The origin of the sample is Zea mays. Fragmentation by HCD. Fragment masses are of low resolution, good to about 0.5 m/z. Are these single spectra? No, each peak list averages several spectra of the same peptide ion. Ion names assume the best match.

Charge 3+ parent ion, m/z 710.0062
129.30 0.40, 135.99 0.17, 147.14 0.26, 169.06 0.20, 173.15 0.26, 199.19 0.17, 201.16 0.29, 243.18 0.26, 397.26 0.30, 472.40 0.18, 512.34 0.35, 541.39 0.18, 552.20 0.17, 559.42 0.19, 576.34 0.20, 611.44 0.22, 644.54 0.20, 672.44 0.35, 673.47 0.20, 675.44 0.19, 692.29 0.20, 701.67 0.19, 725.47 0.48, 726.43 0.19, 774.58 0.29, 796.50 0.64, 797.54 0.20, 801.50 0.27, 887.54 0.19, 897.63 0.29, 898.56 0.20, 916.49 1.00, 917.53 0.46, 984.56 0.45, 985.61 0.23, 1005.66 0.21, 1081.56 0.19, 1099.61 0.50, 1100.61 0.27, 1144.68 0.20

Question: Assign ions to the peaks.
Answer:
147.14 → y1 +K
397.26 → y3 +SY
199.19 → y3++
512.34 → y4 +D
611.44 → y5 +V
725.47 → y6 +N
796.50 → y7 +A
897.63 → y8 +T
984.56 → y9 +S
1099.61 → y10 +D
243.18 → b2 +KN
472.40 → b4 +QT
559.42 → b5 +S
672.44 → b6 +L
801.50 → b7 +E
916.49 → b8 +D
1144.68 → b10 +ID
129.30 → y1-H2O
1081.56 → y10-H2O
541.39 → b5-H2O or y10-H2O++
673.47 → b6 isotope
726.43 → y6 isotope
797.54 → y7 isotope
917.53 → b8 isotope
985.61 → y9 isotope
1100.61 → y10 isotope

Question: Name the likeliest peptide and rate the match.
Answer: KNQTSLEDIDSTANVDSYK
P(correct): 99%

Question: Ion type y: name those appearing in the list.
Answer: y1, y3, y4, y5, y6, y7, y8, y9 and y10.

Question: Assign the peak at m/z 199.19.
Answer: m/z 199.19 is due to y3++, that is, the last 3 residues (SYK), charge 2+.

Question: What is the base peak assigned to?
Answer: The peak at m/z 916.49 is b8: the first 8 residues (KNQTSLED), charge 1+.